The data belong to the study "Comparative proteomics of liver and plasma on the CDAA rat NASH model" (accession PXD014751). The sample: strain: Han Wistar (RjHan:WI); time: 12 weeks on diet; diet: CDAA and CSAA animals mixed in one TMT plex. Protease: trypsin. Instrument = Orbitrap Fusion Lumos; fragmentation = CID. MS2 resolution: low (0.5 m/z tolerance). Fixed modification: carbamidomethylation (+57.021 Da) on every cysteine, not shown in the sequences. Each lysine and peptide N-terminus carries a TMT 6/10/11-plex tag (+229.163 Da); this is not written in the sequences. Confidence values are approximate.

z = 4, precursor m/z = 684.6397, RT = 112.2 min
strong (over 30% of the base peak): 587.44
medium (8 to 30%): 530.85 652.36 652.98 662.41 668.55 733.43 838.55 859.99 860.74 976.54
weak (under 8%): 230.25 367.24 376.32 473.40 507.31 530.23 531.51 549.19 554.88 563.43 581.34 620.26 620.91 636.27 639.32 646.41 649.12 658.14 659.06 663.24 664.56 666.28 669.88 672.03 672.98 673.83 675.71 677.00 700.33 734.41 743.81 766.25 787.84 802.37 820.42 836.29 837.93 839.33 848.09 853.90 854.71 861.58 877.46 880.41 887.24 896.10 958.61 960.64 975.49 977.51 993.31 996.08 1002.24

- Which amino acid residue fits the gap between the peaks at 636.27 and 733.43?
  The gap amounts to 97.16; the matching residue is proline (P) at residue mass 97.05.

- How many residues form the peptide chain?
  Residues: 18.

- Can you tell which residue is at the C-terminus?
  K, lysine.

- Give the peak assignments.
  376.32 y1 | 507.31 y2 | 636.27 y3 | 733.43 y4 | 820.42 y5 | 877.46 y6 | 976.54 y7 | 838.55 y12++ | 896.10 y13++ | 960.64 y14++ | 996.08 y15++ | 587.44 b1 | 530.85 b6++ | 668.55 b14+++ | 734.41 y4 iso1 | 977.51 y7 iso1

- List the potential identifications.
  - KGTAEDGGKLDVGSPEMK (99%)

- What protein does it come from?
  B-cell receptor-associated protein (Bcap31, A0A0G2JXK2), residues 193 to 210.